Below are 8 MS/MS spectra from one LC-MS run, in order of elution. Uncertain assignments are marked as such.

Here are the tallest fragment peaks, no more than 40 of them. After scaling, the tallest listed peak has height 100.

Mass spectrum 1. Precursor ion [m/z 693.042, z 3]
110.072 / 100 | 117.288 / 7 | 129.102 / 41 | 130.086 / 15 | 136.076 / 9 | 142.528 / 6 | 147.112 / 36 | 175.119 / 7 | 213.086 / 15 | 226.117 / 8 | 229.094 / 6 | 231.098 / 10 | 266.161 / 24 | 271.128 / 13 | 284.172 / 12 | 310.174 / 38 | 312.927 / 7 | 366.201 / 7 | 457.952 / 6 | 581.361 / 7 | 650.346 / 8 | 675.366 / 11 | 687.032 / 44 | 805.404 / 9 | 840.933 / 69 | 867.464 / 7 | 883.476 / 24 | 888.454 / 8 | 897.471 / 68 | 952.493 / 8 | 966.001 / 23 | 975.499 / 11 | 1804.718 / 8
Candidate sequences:
1. (+42.01)-STLPDADREREAILAIHK (prob. 35%)
Peak labels:
110.072 H immonium
840.933 b_15^2+
897.471 b_16^2+
687.032 parent-H2O^3+
129.102 y_1-H2O
147.112 y_1
266.161 y_2-H2O
966.001 b_17^2+
130.086 y_1-NH3
213.086 b_2-H2O
284.172 y_2
231.098 b_2
805.404 b_14^2+
888.454 b_16-H2O^2+
867.464 y_15^2+

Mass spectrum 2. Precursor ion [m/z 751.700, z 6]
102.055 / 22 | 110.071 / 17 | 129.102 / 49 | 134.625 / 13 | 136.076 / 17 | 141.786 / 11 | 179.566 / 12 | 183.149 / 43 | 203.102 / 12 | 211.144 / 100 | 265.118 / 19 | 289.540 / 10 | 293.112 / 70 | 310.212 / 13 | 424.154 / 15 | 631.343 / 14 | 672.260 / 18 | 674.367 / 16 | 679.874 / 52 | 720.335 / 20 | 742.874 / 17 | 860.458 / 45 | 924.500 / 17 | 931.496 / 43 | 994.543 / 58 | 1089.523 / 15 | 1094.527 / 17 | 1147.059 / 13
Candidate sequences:
1. QEDAPMIEPLVPEEKM(+15.99)ETKTESSGIETEPTVHHLPLSTEK at M+2 (prob. 35%)
2. QEDAPM(+15.99)IEPLVPEEKMETKTESSGIETEPTVHHLPLSTEK at M+2 (prob. 10%)
3. QEDAPMIEP(+15.99)LVPEEKMETKTESSGIETEPTVHHLPLSTEK at M+2 (prob. 5%)
4. QEDAPMIEPLVP(+15.99)EEKMETKTESSGIETEPTVHHLPLSTEK at M+2 (prob. 5%)
Same sequence; the site is what is uncertain.
Peak labels for the first candidate:
679.874 y_12^2+
129.102 y_1-H2O
102.055 E immonium
672.260 b_6
924.500 y_8
110.071 H immonium
674.367 y_6
631.343 y_11^2+

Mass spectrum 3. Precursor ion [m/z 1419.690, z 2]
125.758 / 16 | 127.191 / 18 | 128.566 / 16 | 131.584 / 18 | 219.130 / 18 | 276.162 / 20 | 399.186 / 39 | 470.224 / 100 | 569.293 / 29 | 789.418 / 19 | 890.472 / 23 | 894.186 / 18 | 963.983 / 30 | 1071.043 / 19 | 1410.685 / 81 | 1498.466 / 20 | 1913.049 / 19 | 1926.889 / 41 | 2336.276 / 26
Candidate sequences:
1. (+42.01)-NLEAVETLGSTSTIC(+57.02)SDKTGTLTQNR (prob. 40%)
Peak labels:
470.224 b_4
1410.685 parent-H2O^2+
1926.889 y_18
399.186 b_3
569.293 b_5
890.472 y_8
1071.043 y_20^2+
789.418 y_7

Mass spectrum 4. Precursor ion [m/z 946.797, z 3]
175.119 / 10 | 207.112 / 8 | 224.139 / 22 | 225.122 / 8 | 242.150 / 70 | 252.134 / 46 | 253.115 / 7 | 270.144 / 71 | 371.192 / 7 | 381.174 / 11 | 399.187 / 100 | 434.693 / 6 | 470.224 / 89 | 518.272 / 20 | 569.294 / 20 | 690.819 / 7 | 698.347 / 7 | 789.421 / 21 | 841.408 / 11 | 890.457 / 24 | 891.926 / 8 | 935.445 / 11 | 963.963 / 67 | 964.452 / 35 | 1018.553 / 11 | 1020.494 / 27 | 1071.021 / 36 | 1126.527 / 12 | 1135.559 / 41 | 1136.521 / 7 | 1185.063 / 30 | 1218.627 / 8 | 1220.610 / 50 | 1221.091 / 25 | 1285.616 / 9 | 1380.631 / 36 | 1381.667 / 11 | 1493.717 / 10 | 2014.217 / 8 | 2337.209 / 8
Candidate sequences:
1. (+42.01)-NLEAVETLGSTSTIC(+57.02)SDKTGTLTQNR (prob. 85%)
Chemical formula: C115H196N34O47S
Peak labels:
399.187 b_3
470.224 b_4
270.144 b_2
242.150 a_2
963.963 y_18^2+
1220.610 y_11
252.134 b_2-H2O
1135.559 y_21^2+
1380.631 y_12
1071.021 y_20^2+
1185.063 y_22^2+
1020.494 y_19^2+
890.457 y_8
789.421 y_7
569.294 b_5
518.272 y_4
1126.527 y_21-H2O^2+
381.174 b_3-H2O
935.445 y_17^2+
841.408 y_15^2+
1018.553 y_9
175.119 y_1
1493.717 y_13
891.926 y_16^2+
253.115 b_2-NH3
698.347 b_6
371.192 a_3
690.819 y_12^2+

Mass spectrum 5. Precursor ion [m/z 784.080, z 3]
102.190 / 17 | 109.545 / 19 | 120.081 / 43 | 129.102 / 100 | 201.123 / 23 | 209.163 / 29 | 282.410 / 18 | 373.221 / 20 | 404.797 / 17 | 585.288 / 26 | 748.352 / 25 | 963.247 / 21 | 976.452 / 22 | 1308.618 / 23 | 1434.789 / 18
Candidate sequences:
1. MKIAVIGQSLFGQEVYC(+57.02)HLR at M+1 (prob. 85%)
Chemical formula: C105H169N29O28S2
Peak labels:
120.081 F immonium
585.288 y_4
748.352 y_5
1308.618 y_10
976.452 y_7
373.221 b_3

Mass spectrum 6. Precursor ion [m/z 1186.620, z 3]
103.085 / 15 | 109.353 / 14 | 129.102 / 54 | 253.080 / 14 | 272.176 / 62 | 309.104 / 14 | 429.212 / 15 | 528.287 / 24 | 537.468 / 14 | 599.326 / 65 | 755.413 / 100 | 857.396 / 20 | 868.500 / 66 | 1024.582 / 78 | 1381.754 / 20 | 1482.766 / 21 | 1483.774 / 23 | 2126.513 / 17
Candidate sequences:
1. WIEEEAVKGGYDVEIKNITDELGVLGVAGPQAR at M+2 (prob. 80%)
2. WIEEEAVKGGYDVEIKN(+0.98)ITDELGVLGVAGPQAR at M+1 (prob. 5%)
The 1 Da shift has two readings: isotope or deamidation.
Peak labels for the first candidate:
755.413 y_8
1024.582 y_11
868.500 y_9
599.326 y_6
272.176 a_2
528.287 y_5
1483.774 y_15 isotope
1482.766 y_15
857.396 b_7
1381.754 y_14
429.212 b_3

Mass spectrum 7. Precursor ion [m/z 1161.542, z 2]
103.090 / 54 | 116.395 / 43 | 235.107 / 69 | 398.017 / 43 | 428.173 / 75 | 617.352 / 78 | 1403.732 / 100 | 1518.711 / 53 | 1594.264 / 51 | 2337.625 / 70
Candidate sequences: no peptide assigned

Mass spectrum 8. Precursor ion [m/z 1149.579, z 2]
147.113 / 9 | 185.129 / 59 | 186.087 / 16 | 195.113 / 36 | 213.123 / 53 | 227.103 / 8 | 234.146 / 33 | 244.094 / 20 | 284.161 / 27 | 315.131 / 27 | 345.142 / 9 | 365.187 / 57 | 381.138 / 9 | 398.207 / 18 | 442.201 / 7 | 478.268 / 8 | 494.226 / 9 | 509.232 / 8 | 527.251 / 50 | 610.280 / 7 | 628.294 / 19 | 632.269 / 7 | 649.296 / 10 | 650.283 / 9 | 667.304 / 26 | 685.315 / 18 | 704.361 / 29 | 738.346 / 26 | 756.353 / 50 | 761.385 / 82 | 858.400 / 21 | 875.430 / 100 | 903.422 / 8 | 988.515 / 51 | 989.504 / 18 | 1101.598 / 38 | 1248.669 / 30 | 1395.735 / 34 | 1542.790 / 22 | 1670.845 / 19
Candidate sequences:
1. (+42.01)-AVANETGAFFFLINGPEIMSK (prob. 85%)
Chemical formula: C106H160N24O31S
Peak labels:
875.430 y_8
761.385 y_7
185.129 a_2
365.187 y_3
213.123 b_2
988.515 y_9
527.251 b_5
756.353 b_8
1101.598 y_10
195.113 b_2-H2O
1395.735 y_12
234.146 y_2
1248.669 y_11
704.361 y_6
284.161 b_3
315.131 internal ANE
667.304 b_7-H2O
738.346 b_8-H2O
1542.790 y_13
858.400 y_8-NH3
244.094 internal NE
628.294 b_6
1670.845 y_15
398.207 b_4
685.315 b_7
186.087 internal AN
345.142 internal NET
147.113 y_1
478.268 y_4
509.232 b_5-H2O
227.103 internal PE
903.422 b_9
610.280 b_6-H2O

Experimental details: The sample is from Homo sapiens. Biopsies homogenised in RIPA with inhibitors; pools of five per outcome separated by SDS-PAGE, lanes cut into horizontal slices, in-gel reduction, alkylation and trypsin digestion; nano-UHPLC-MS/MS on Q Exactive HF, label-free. The digesting enzyme was trypsin. Analysis was carried out on Q Exactive HF.